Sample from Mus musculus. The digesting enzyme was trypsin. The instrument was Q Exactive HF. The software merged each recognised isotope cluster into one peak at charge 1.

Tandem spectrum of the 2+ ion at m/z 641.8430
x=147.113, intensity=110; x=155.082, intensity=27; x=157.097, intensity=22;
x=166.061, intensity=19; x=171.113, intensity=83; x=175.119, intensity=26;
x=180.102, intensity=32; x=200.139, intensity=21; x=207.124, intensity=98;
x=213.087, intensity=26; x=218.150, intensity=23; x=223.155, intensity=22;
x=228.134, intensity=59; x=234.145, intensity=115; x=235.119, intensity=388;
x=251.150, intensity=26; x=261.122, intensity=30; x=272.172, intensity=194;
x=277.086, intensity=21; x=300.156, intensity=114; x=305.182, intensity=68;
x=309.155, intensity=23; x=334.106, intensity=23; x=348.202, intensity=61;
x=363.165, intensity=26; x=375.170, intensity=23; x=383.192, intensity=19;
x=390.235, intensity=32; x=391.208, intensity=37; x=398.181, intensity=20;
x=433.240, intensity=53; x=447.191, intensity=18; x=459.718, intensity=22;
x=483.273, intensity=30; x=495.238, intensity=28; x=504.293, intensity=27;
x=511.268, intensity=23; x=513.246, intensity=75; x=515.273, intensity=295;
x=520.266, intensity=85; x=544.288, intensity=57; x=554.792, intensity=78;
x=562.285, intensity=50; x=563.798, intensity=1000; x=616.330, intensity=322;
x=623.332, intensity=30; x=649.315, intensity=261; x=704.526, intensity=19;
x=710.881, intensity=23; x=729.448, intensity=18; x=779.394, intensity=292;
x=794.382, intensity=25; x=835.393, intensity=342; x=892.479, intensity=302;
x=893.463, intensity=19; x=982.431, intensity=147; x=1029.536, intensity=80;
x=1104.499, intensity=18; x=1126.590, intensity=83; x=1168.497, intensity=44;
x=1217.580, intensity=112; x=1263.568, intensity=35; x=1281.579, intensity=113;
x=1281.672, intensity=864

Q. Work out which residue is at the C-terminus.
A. Lysine, i.e. K.

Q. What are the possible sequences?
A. GVPHLYPEGVSK, probability 0.99

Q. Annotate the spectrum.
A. y1 +K 147.113 | y2 +S 234.145 | y4 +GV 390.235 | y6 +PE 616.330 | y7 +Y 779.394 | y8 +L 892.479 | y9 +H 1029.536 | y9^2 515.273 | y10 +P 1126.590 | y10^2 563.798 | b2 +GV 157.097 | b4 +PH 391.208 | b5 +L 504.293 | y6-NH3^2 300.156 | y10-H2O^2 554.792 | internal-PH-CO 207.124 | internal-HL-CO 223.155 | internal-PH 235.119 | internal-HL 251.150 | internal-YP 261.122 | internal-PHL 348.202 | internal-PEGV 383.192 | internal-YPEG 447.191 | internal-PHLY 511.268

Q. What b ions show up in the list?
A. b2, b4 and b5.